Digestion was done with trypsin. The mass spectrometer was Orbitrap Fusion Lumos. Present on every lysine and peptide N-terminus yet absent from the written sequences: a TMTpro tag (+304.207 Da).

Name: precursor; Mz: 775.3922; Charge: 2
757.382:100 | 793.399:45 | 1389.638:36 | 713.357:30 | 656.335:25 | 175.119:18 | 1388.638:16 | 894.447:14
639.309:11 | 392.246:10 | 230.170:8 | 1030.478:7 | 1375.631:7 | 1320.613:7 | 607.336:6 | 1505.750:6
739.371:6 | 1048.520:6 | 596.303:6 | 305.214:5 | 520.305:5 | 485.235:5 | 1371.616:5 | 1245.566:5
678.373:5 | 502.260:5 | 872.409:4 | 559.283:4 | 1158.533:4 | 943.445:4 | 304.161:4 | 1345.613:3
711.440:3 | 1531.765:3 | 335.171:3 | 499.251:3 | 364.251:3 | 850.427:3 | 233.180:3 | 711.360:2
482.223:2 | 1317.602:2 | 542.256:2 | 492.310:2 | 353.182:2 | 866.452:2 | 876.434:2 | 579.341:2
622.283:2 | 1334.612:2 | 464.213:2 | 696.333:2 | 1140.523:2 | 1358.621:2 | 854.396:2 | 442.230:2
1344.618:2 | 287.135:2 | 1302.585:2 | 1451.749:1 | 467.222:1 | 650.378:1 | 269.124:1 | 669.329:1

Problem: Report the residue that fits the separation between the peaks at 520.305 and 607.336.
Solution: The distance between the peaks is 87.031, which fits the residue mass of serine (S), 87.032.

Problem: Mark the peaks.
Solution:
* 175.119 = y1
* 304.161 = y2
* 502.260 = y4
* 559.283 = y5
* 656.335 = y6
* 757.382 = y7
* 872.409 = y8
* 943.445 = y9
* 1030.478 = y10
* 1158.533 = y11
* 392.246 = b1
* 520.305 = b2
* 607.336 = b3
* 678.373 = b4
* 793.399 = b5
* 894.447 = b6
* 1048.520 = b8
* 287.135 = y2-NH3
* 485.235 = y4-NH3
* 542.256 = y5-NH3
* 639.309 = y6-NH3
* 739.371 = y7-H2O
* 854.396 = y8-H2O
* 1140.523 = y11-H2O
* 876.434 = b6-H2O
* 364.251 = a1
* 492.310 = a2
* 579.341 = a3
* 650.378 = a4
* 866.452 = a6
* 353.182 = TPGP internal
* 482.223 = PGPTE internal
* 305.214 = whole tag

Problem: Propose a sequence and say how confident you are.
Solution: {"SQSADTPGPTER": "near certain"}

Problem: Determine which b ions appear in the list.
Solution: b1, b2, b3, b4, b5, b6 and b8.

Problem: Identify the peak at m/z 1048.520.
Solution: At m/z 1048.520 the ion is b8, which denotes the first 8 residues (SQSADTPG), charge 1+.

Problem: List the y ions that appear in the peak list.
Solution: y1, y2, y4, y5, y6, y7, y8, y9, y10 and y11.